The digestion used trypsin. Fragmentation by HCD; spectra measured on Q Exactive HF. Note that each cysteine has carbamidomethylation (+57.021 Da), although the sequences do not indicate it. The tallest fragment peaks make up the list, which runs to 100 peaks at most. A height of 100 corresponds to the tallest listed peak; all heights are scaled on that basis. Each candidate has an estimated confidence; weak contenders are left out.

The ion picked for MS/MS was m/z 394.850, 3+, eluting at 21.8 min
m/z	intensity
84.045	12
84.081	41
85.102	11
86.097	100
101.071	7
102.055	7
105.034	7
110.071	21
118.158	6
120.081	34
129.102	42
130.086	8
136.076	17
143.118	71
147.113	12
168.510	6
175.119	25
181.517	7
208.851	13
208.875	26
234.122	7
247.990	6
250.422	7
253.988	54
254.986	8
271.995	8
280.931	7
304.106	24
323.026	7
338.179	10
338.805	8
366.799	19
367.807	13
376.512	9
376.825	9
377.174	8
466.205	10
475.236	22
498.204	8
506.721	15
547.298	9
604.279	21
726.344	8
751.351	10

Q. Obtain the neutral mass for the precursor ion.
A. Result 1181.528 Da; calc: (m/z − 1.00728) × 3.

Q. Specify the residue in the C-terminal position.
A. Arginine, i.e. R.

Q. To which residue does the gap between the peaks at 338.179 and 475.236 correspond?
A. A residue mass of 137.059, that of histidine (H), matches the observed gap of 137.057.

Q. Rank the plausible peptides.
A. GLM(+15.99)NFEHYR 0.99

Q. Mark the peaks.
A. 175.119 is y1 | 338.179 is y2 | 475.236 is y3 | 604.279 is y4 | 751.351 is y5 | 506.721 is y7^2 | 498.204 is y7-17^2 | 143.118 is a2 | 84.045 is imm E-18 | 86.097 is imm L/I | 102.055 is imm E | 110.071 is imm H | 120.081 is imm F | 136.076 is imm Y

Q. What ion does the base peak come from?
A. m/z 86.097 = imm L/I; the immonium ion of leucine or isoleucine.

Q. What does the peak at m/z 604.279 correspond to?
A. The ion observed at m/z 604.279 is y4. It represents the last 4 residues (EHYR), charge 1+.